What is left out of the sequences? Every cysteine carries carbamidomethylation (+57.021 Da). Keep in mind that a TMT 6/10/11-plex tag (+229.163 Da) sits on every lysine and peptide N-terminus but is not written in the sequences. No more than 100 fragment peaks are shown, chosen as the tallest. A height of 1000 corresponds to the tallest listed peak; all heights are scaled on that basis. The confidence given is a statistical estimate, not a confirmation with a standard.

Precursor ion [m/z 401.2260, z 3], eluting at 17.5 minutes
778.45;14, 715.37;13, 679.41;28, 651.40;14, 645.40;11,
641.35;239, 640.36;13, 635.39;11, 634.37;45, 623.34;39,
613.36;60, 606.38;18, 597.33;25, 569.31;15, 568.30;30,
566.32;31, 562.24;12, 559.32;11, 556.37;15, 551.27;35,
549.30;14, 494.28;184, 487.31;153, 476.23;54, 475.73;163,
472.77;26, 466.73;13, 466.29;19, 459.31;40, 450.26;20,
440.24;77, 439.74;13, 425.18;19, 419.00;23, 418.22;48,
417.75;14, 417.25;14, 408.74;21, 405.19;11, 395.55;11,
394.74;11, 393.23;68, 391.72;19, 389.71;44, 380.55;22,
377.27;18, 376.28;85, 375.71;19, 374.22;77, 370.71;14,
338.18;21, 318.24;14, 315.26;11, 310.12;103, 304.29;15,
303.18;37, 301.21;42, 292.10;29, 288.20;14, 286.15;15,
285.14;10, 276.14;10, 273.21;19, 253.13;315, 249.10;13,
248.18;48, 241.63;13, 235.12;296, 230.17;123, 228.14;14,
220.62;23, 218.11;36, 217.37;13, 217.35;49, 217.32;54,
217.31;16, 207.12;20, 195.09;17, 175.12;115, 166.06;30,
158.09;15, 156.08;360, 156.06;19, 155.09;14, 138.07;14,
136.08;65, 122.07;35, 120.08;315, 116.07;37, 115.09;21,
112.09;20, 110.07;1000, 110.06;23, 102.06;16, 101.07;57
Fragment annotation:
175.12,y1 +R
303.18,y2 +Q
440.24,y3 +H
220.62,y3++
568.30,y4 +Q
374.22,b2 +SG
487.31,b3 +L
634.37,b4 +F
450.26,b6++ +QH
158.09,y1-NH3
286.15,y2-NH3
551.27,y4-NH3
276.14,y4-NH3++
459.31,a3
606.38,a4
395.55,precursor-NH3+++
101.07,Imm-Q
110.07,Imm-H
112.09,Imm-R-NH3
120.08,Imm-F
230.17,cleaved tag
Best candidate: SGLFQHQR, 0.99
Calculated mass: 1200.6566 Da
Intensity explained: 40%
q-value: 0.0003
Residues the ladder does not order: S1-G2

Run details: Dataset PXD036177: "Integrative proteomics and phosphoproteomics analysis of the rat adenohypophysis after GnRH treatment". The sample comes from Rattus norvegicus. Sample details: material: adenohypophysis; multiplexed conditions: negative control and GnRH (gonadorelin) treated. The sample was digested using trypsin. Setup: Q Exactive HF, HCD.